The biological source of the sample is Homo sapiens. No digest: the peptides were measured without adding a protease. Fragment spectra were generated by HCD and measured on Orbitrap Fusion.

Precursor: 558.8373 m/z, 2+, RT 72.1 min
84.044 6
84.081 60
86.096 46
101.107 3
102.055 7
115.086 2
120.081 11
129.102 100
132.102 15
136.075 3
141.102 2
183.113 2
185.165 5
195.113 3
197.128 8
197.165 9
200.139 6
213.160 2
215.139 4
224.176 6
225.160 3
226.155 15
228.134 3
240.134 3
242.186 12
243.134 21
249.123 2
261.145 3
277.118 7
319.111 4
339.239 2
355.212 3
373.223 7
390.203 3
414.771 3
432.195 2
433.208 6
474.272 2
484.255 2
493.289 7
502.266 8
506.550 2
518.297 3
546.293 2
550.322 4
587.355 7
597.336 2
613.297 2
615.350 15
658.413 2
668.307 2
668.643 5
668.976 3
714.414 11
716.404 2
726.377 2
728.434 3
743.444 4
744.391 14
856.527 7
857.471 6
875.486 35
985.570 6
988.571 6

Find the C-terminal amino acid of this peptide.
It is leucine or isoleucine (L/I).

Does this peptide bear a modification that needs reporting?
Nope.

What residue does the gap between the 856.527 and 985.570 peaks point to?
It works out to 129.043, which fits glutamate (E) (residue mass 129.043).

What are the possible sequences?
  KLPKFEIEL | secure, 99%

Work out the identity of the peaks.
132.102: y1 +L
261.145: y2 +E
875.486: y7
988.571: y8 +L
242.186: b2 +KL
339.239: b3 +P
743.444: b6 +KFE
856.527: b7 +I
985.570: b8 +E
493.289: b8++
243.134: y2-H2O
857.471: y7-H2O
224.176: b2-H2O
225.160: b2-NH3
101.107: a1
550.322: parent-NH3++
373.223: PKF internal
390.203: FEI internal
502.266: PKFE internal
518.297: KFEI internal
615.350: PKFEI internal
744.391: PKFEIE internal
84.044: immonium E-H2O
84.081: immonium K-NH3
86.096: immonium L/I
102.055: immonium E
120.081: immonium F

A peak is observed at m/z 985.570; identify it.
m/z 985.570 is b8: the first 8 residues (KLPKFEIE), charge 1+.